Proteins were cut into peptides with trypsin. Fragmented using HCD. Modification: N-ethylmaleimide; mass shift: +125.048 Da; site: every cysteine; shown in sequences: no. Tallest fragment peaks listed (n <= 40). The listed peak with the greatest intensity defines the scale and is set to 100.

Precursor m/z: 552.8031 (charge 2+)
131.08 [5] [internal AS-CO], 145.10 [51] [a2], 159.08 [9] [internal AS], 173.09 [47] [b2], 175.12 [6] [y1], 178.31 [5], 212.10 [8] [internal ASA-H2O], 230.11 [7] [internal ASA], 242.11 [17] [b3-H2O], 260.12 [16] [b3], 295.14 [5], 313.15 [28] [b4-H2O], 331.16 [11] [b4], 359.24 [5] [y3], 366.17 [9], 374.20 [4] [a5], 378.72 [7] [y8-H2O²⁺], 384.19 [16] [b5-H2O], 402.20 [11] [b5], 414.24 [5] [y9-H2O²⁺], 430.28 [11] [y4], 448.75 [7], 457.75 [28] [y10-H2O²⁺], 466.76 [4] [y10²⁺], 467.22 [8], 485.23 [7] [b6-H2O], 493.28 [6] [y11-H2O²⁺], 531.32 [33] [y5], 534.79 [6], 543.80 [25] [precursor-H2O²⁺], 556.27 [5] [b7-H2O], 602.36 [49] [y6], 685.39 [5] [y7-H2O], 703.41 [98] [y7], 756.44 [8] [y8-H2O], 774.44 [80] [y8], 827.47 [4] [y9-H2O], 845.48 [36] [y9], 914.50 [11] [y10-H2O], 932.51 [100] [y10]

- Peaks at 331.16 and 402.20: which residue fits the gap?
  Delta = 71.04; match: alanine (A) (residue mass 71.04).

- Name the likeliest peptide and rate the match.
  - TASAATATAALR	0.99

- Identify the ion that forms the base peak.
  m/z 932.51 = y10; the last 10 residues (SAATATAALR), charge 1+.

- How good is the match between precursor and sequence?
  By calculation the m/z is 552.8040, which means an error of -1.7 ppm.